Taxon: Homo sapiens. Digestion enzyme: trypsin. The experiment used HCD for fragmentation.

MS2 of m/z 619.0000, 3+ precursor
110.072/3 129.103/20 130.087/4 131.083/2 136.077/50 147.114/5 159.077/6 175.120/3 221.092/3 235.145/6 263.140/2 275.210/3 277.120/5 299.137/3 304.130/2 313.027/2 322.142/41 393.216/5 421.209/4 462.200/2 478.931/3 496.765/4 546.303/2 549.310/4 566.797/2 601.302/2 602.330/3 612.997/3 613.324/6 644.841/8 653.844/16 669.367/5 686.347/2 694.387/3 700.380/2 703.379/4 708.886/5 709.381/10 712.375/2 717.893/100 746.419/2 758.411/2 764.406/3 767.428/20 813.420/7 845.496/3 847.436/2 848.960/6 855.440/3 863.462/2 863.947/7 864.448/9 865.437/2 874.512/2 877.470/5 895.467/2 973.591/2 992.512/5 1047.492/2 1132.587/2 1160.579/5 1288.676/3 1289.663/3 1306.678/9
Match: TGYVPSNYVERKNSLK, near certain
PTMs: none; Theoretical neutral mass: 1853.9636 Da; Error: +7.9 ppm; Explained intensity: 69%; Cleavages seen: 8 of 15; Protein: Cytoplasmic protein NCK2 (NCK2, O43639); Taxon: Homo sapiens; Observed mass: 1853.978 Da; Order not shown by the fragments: S6-Y8, E10-L15
Annotation:
* 129.103 = y1-H2O
* 130.087 = y1-NH3
* 131.083 = a2
* 136.077 = imm Y
* 147.114 = y1
* 159.077 = b2
* 221.092 = int GY
* 235.145 = int YV-CO
* 263.140 = int YV
* 299.137 = int PSN
* 304.130 = b3-H2O
* 322.142 = b3
* 393.216 = a4
* 421.209 = b4
* 462.200 = int PSNY
* 612.997 = p-H2O+++
* 613.324 = p-NH3+++
* 669.367 = y11++
* 708.886 = y12-H2O++
* 709.381 = y12-NH3++
* 717.893 = y12++
* 767.428 = y13++
* 848.960 = y14++
* 874.512 = y7
* 877.470 = y15++
* 973.591 = y8